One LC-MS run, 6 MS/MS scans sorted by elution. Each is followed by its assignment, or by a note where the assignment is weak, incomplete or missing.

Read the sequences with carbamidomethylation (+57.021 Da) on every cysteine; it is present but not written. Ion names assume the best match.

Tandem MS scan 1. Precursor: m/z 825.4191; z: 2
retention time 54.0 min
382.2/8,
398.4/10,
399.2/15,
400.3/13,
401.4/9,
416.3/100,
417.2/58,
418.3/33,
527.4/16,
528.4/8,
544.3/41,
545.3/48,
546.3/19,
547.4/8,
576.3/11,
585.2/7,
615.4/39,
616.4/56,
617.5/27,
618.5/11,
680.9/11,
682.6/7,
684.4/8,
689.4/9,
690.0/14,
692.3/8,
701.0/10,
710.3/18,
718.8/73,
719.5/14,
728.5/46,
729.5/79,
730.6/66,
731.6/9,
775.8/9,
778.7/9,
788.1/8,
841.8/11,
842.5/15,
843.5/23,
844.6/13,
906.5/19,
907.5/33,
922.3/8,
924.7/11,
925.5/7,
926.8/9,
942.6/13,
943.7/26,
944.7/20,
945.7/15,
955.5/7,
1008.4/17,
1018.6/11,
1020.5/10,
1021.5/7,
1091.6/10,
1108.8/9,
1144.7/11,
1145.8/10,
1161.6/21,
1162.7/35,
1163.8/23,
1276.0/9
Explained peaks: none
Call: no confident match

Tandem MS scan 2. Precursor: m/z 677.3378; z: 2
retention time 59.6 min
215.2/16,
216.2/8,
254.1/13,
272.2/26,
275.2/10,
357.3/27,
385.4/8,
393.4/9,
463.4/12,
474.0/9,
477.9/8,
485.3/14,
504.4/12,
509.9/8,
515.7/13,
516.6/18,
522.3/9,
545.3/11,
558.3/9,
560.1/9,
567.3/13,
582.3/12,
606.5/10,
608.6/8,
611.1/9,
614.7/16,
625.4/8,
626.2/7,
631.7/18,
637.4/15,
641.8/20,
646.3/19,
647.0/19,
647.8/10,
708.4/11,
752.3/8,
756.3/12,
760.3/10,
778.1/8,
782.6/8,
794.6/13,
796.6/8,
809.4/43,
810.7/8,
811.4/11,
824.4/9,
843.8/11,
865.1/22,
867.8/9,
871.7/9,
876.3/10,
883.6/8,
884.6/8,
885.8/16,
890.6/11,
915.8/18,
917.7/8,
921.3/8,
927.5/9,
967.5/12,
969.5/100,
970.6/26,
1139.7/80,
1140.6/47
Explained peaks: y_3+ +VFK = 393.4; y_4+ +E = 522.3; y_5+ +D = 637.4; y_6+ +A = 708.4; y_7+ +T = 809.4; y_8+ +C = 969.5; y_8++ = 485.3; y_10+ +GL = 1139.7; b_2+ +TL = 215.2; b_3+ +G = 272.2; b_4+ +L = 385.4; b_5+ +C = 545.3; b_6+ +T = 646.3; a_4+ = 357.3; y_8+ isotope = 970.6; y_10+ isotope = 1140.6
Call: TLGLCTADEVFK [very strong]
Cleavages seen: 8 of 11; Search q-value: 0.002; Order not shown by the fragments: T1-L2, V10-K12

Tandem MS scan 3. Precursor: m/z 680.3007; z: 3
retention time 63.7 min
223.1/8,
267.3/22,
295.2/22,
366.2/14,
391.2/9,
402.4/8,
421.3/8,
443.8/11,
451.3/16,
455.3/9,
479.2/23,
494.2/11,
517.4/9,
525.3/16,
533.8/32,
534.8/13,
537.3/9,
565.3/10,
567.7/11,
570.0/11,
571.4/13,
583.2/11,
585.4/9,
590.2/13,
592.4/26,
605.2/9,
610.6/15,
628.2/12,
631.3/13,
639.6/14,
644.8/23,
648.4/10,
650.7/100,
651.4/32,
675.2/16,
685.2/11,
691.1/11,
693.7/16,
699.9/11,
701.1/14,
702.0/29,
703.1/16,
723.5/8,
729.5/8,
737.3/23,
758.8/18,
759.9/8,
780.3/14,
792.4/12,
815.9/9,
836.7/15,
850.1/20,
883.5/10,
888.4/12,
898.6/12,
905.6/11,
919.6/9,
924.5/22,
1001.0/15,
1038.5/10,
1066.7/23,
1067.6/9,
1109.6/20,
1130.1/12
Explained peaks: none
Call: no confident match

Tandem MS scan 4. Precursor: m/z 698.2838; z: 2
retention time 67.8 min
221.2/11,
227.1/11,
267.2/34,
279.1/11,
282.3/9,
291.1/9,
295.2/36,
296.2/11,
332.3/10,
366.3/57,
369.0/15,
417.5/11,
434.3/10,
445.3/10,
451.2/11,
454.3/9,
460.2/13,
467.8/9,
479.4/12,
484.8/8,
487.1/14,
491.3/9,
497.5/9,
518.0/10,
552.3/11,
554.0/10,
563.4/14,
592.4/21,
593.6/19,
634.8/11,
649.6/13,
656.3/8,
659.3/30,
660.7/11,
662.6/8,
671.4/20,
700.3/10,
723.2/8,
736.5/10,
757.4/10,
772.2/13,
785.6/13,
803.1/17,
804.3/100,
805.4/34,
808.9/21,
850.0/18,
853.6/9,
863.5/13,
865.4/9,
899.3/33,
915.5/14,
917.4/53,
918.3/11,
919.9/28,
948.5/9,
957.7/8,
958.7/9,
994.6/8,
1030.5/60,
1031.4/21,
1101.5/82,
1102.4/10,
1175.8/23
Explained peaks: none
Call: unknown

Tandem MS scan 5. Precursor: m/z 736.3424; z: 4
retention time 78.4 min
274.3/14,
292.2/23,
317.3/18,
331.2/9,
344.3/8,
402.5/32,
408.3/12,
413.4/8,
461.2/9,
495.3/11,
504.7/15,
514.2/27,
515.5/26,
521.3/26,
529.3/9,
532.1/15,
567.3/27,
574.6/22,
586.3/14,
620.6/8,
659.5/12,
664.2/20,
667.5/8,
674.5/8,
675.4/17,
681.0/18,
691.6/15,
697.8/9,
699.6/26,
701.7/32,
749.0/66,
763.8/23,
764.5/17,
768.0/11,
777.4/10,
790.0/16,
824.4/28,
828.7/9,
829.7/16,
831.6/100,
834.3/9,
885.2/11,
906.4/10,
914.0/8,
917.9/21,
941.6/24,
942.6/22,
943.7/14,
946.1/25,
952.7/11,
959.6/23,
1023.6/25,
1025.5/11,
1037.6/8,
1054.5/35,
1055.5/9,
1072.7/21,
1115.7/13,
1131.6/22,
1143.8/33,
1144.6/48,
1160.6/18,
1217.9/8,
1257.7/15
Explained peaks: none
Call: no peptide assigned

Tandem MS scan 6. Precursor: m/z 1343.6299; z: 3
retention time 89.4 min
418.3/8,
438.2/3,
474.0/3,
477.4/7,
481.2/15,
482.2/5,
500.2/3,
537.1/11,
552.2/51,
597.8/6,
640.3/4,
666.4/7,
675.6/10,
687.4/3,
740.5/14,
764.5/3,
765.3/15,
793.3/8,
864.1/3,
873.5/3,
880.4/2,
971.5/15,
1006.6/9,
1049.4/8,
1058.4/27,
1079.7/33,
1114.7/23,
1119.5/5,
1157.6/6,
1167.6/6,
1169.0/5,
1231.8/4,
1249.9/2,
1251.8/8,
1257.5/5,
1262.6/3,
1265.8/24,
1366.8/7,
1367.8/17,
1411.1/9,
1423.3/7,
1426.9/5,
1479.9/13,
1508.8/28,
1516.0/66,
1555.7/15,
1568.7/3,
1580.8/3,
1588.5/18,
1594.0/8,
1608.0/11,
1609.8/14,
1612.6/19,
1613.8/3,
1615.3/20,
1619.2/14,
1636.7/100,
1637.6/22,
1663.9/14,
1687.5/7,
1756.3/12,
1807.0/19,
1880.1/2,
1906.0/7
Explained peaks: none
Call: none found

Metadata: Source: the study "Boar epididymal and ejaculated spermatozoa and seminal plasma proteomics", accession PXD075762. Source organism: Sus scrofa domesticus. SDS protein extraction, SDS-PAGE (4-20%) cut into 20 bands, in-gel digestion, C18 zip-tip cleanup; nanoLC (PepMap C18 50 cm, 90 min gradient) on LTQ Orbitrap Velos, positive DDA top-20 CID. Sample details: strain: Pietrain; material: ejaculated spermatozoa; health: mature fertile; fraction: gel band 18; extract: SDS extraction, SDS-PAGE in-gel tryptic digest. Enzyme used for proteolysis: trypsin. MS2 spectra: CID, acquired on LTQ Orbitrap Velos. Fragment tolerance: 0.5 m/z.